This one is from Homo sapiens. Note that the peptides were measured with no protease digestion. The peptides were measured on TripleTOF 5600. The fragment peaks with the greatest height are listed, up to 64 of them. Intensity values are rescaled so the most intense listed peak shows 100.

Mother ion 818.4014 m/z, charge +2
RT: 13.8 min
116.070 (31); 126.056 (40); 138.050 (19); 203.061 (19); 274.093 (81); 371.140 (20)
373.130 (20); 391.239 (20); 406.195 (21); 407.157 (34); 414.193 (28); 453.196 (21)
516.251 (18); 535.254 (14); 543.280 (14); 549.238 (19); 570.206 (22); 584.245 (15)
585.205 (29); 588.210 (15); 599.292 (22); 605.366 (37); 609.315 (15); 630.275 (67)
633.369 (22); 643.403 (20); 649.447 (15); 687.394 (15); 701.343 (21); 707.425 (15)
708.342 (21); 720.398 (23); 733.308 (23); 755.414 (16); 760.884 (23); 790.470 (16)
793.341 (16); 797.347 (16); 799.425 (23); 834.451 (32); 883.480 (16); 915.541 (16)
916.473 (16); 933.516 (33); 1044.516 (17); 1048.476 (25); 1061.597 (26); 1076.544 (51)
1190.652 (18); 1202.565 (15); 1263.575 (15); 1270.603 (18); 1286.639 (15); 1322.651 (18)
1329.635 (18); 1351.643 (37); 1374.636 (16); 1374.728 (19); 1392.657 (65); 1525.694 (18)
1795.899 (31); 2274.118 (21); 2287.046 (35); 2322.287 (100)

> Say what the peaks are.
mz,ion
116.070,y1
391.239,b3
633.369,b5
720.398,b6
834.451,b7
933.516,b8
1061.597,b9
1190.652,b10
1392.657,b12
760.884,b13^2
915.541,b8-H2O
916.473,b8-NH3
1044.516,b9-NH3
1374.636,b12-H2O
605.366,a5

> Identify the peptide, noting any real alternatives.
* KVYELSNVQEDSQP: 0.99

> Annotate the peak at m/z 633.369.
What appears at m/z 633.369 is b5, namely the first 5 residues (KVYEL), charge 1+.